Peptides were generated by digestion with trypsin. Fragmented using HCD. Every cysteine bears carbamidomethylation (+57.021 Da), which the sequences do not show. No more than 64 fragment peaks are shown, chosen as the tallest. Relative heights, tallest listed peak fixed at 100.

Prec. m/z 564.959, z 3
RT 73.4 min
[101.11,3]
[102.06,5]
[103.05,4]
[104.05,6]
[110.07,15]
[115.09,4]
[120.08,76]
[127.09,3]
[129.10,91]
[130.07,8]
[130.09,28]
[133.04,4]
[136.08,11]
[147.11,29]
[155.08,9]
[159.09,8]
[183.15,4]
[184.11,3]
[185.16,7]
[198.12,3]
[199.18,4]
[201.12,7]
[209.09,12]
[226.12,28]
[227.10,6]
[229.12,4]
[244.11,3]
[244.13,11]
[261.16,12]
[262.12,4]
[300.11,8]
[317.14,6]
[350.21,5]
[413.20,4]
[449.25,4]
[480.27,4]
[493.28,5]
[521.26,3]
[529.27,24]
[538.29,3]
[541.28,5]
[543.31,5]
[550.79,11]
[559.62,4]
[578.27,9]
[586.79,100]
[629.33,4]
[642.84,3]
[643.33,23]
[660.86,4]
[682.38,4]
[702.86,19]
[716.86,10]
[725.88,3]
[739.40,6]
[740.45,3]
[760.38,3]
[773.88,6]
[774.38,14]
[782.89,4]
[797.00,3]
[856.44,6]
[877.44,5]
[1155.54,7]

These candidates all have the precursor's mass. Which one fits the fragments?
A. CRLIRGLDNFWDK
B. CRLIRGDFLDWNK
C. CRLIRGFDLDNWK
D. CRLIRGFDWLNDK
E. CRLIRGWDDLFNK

E; CRLIRGWDDLFNK.

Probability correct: 99%
Assignments: 147.11 y1 | 261.16 y2 | 317.14 b2 | 543.31 b4 | 350.21 b5^2 | 529.27 b8^2 | 586.79 b9^2 | 643.33 b10^2 | 716.86 b11^2 | 773.88 b12^2 | 129.10 y1-H2O | 130.09 y1-NH3 | 244.13 y2-NH3 | 300.11 b2-NH3 | 413.20 b3-NH3 | 682.38 b5-NH3 | 739.40 b6-NH3 | 1155.54 b9-NH3 | 578.27 b9-NH3^2 | 133.04 a1 | 201.12 int(DL-CO) | 229.12 int(DL) | 244.11 int(GW) | 262.12 int(FN) | 101.11 K immonium | 120.08 F immonium | 159.09 W immonium